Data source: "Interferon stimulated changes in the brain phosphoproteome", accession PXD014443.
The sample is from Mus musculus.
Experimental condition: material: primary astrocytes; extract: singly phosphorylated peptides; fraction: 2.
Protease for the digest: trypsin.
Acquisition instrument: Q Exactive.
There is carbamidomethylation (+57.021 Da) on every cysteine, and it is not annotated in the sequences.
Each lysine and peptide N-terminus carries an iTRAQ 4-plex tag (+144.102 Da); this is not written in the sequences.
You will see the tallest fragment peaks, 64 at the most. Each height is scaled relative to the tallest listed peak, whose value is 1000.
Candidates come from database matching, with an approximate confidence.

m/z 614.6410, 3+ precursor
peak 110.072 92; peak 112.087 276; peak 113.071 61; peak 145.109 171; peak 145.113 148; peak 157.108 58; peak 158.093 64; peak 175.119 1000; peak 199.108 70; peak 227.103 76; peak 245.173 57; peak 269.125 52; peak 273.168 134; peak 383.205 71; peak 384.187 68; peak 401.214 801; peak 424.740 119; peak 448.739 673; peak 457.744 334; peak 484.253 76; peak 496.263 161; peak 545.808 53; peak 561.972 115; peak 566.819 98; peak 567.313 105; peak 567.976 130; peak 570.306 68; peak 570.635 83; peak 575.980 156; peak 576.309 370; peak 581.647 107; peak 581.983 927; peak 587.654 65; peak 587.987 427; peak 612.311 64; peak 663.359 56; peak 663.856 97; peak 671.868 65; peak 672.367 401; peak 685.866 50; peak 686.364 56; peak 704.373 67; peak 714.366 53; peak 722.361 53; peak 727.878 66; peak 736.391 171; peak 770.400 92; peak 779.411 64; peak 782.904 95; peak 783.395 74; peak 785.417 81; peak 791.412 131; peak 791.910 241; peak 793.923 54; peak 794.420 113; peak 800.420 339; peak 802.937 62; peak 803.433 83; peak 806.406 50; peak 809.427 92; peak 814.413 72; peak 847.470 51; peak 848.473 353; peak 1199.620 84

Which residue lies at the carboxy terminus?
That is arginine (R).

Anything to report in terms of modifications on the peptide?
Yes, the peptide is modified: phosphorylation on T10.

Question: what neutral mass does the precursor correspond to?
Evaluating 3 × (m/z − 1.00728) gives 1840.901 Da.

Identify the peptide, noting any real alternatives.
QTSKDAGRQT(ph)PER
Est. probability: 99%

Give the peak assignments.
112.087: immonium R-NH3; 145.109: cleaved tag; 157.108: y1-H2O; 158.093: y1-NH3; 175.119: y1; 199.108: PE-CO internal; 227.103: PE internal; 245.173: a1; 273.168: b1; 383.205: y3-H2O; 384.187: y3-NH3; 401.214: y3; 424.740: b5²⁺; 448.739: y8-H3PO4²⁺; 484.253: y4-H3PO4; 566.819: b8²⁺; 576.309: TSKD internal; 581.983: p-H3PO4³⁺; 612.311: y5-H3PO4; 672.367: b10-H3PO4²⁺; 685.866: y11-H3PO4²⁺; 686.364: y11-H3PO4²⁺ M+1; 736.391: y12-H3PO4²⁺; 785.417: b12-H3PO4²⁺; 848.473: b5

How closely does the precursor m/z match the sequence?
The m/z should be 614.6418 in theory, so the error is -1.3 ppm.

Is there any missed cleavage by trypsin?
Missed after K4 and R8; count 2.

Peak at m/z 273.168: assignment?
It is b1 at m/z 273.168: the first residue (Q), charge 1+.